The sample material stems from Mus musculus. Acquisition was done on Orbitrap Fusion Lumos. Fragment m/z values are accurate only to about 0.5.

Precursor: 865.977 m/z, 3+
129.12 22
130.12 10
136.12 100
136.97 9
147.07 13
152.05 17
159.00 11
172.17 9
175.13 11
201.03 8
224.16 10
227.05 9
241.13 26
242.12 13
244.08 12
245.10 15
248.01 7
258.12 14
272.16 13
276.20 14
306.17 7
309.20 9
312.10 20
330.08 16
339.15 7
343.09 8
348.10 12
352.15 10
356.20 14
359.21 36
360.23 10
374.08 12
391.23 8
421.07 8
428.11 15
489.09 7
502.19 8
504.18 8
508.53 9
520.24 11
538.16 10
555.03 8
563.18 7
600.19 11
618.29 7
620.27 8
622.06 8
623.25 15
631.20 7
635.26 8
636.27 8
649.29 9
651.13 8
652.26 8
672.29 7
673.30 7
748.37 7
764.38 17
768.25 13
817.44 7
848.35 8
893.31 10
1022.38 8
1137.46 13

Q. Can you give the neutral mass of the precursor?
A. The expression (m/z − 1.00728) × 3 evaluates to 2594.909 Da.

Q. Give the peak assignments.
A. {"147.07": "y1+", "276.20": "y2+", "391.23": "y3+", "520.24": "y4+", "649.29": "y5+", "764.38": "y6+", "893.31": "y7+", "1022.38": "y8+", "1137.46": "y9+", "172.17": "b2+", "339.15": "b3+", "129.12": "y1-H2O+", "241.13": "b3-H3PO4+", "636.27": "b6-H3PO4+"}

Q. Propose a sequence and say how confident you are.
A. NGS(+79.97)LDS(+79.97)PGKQDAEDEEDEEDEK, probability 0.99

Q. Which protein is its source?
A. Nuclear migration protein nudC (Nudc, O35685), residues 134 to 155.